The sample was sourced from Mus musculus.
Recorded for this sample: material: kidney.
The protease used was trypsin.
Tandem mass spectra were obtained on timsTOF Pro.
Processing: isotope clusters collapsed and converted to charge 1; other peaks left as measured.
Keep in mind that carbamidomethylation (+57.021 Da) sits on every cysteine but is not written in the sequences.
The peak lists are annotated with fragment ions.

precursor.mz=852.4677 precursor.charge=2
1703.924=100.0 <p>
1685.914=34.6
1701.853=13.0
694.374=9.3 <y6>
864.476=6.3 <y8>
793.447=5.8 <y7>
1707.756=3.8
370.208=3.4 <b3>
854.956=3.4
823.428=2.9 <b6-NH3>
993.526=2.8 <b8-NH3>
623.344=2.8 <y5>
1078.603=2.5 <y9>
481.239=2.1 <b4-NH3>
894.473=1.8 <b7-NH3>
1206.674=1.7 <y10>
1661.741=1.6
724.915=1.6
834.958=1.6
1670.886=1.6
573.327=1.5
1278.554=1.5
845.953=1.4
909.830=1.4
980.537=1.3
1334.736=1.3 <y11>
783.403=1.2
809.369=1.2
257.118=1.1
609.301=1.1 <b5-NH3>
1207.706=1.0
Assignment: QQLQQK[hydroxyisobutyryl]AVASEIFK, 0.90
PTMs: hydroxyisobutyrylation on K6
Chemical formula: C76H126N20O24
Calculated monoisotopic mass: 1702.9254 Da
Mass error: -2.7 ppm
Share of listed intensity explained: 66%
Bond coverage: 7 of 13
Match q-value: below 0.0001
Taxon: Mus musculus